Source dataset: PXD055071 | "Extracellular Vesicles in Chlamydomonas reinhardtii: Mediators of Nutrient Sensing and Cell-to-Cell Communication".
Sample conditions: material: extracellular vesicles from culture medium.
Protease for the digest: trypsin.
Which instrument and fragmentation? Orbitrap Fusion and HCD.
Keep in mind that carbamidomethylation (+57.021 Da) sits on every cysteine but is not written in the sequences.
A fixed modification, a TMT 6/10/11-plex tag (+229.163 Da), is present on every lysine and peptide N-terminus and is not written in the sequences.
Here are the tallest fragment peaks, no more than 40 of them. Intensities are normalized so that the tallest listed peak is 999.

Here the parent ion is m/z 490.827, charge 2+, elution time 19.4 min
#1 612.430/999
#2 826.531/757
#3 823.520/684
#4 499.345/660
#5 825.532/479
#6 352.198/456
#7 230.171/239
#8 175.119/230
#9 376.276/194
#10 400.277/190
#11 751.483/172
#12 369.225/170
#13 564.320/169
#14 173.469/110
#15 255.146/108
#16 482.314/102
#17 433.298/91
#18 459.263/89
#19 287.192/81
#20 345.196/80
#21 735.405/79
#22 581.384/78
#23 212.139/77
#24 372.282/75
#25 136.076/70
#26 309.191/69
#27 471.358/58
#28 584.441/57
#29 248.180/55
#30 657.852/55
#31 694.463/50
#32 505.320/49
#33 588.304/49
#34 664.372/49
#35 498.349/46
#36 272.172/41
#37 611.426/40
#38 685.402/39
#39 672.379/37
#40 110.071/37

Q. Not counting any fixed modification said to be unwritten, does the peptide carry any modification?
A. Negative.

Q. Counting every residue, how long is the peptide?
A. Residue count: 7.

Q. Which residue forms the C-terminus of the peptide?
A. R = arginine.

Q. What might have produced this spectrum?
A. {"GLVLPPR": 0.99}

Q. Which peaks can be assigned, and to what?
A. 612.43 b4, 499.35 b3, 352.20 y3-17, 230.17 tag ion, 175.12 y1, 400.28 b2, 369.23 y3, 255.15 y2-17, 482.31 y4, 287.19 b1, 581.38 y5, 372.28 a2, 694.46 y6, 272.17 y2

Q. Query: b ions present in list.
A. b1, b2, b3 and b4.

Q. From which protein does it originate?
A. Uncharacterized protein (CHLRE_02g095066v5, A0A2K3E1M5), residues 282 to 288 (shared; other genes: 5).

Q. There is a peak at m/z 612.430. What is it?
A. m/z 612.430, ion b4, the first 4 residues (GLVL), charge 1+.